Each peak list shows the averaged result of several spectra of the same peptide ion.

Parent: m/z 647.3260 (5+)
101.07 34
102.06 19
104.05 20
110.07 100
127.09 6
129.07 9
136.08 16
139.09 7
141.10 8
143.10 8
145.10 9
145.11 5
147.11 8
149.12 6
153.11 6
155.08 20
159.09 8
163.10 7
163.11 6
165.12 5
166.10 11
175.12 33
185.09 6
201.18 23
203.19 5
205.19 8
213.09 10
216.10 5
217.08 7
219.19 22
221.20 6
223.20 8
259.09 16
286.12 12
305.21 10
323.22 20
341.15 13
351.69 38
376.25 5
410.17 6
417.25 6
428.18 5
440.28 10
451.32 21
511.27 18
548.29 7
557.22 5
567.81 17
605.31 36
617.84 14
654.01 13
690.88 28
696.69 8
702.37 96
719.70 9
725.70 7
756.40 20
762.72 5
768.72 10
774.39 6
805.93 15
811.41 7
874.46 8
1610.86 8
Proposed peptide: [iTRAQ8plex]-MRHYEIVFMVHPDQSEQVPGMIER
P(correct): 0.99
Elemental formula: C135[13C]7H222N39[15N]O40S3
Monoisotopic mass: 3231.5934 Da
Source protein: Small ribosomal subunit protein bS6 (rpsF, P02358)
Organism: Escherichia coli
Order taken from the database: M1-E5, V7-F8, P12-D13, I22-E23
Fragment assignments: y1 = 175.12 | y3 = 417.25 | y4 = 548.29 | y5 = 605.31 | y6 = 702.37 | y6^2 = 351.69 | b5^2 = 511.27 | b6^2 = 567.81 | b8^2 = 690.88 | b9^2 = 756.40 | b10 = 1610.86 | b10^2 = 805.93 | b11^2 = 874.46 | b13^3 = 654.01 | b14^3 = 696.69 | b15^3 = 725.70 | b16^3 = 768.72 | b17^3 = 811.41 | PG-CO internal = 127.09 | PG internal = 155.08 | PD-CO internal = 185.09 | PD internal = 213.09 | QS internal = 216.10 | SE internal = 217.08 | PGM internal = 286.12 | PDQ internal = 341.15 | PDQS internal = 428.18 | PDQSE internal = 557.22 | Imm-Q = 101.07 | Imm-E = 102.06 | Imm-M = 104.05 | Imm-H = 110.07 | Imm-Y = 136.08 | tag ion = 305.21

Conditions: Organism(s): Escherichia coli. Which fragmentation method? HCD.